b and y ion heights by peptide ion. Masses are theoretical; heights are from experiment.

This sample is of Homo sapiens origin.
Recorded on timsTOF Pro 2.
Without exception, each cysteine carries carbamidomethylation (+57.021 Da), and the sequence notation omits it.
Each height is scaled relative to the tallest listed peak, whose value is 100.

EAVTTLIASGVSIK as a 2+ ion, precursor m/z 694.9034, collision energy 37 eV
300.155 35 b3
347.229 100 y3
401.203 54 b4
446.297 22 y4
503.319 97 y5
590.351 16 y6
661.388 80 y7
728.419 14 b7
774.472 96 y8
799.456 36 b8
887.556 74 y9
988.604 45 y10
1089.651 71 y11
1188.720 16 y12

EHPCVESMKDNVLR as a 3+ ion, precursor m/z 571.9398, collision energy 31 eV
267.109 31 b2
387.271 22 y3
481.758 39 y8²⁺
501.314 80 y4
524.192 25 b4
546.279 100 y9²⁺
595.814 31 y10²⁺
616.341 49 y5
664.274 52 b11²⁺
675.829 47 y11²⁺
724.355 27 y12²⁺
744.436 23 y6
752.303 34 b6
770.350 8 b13²⁺
839.335 8 b7
875.477 19 y7
962.509 48 y8
1091.551 18 y9
1190.620 8 y10
1350.650 31 y11
1447.703 23 y12

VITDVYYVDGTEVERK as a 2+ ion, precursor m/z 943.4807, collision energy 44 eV
303.214 22 y2
314.207 72 b3
429.234 100 b4
432.257 41 y3
528.303 59 b5
531.325 38 y4
691.366 27 b6
761.415 34 y6
818.437 62 y7
854.429 19 b7
933.464 39 y8
1032.532 21 y9
1068.525 23 b9
1125.546 71 b10
1195.595 67 y10
1358.659 10 y11
1572.754 10 y13
1673.802 25 y14

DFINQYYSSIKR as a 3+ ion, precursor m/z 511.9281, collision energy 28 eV
377.216 100 y6²⁺
458.748 9 y7²⁺
490.230 11 b4
503.330 34 y4
590.362 61 y5
753.425 33 y6
916.489 56 y7
1044.547 8 y8
1158.590 38 y9

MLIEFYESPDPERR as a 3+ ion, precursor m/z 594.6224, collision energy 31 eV
279.161 77 y4²⁺
331.220 100 y2
358.216 36 b3
428.717 39 y7²⁺
493.239 30 y8²⁺
557.315 65 y4
574.770 35 y9²⁺
648.304 57 y10²⁺
712.826 53 y11²⁺
769.368 70 y12²⁺
769.395 14 y6
797.390 14 b6
825.910 30 y13²⁺
856.427 57 y7
1148.533 60 y9
1322.597 16 b11

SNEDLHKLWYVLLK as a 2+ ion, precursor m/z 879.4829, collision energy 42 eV
260.197 44 y2
373.281 98 y3
472.349 21 y4
559.236 100 b5
696.295 40 b6
937.474 77 b8
1286.616 19 b10
1312.814 19 y10
1498.769 44 b12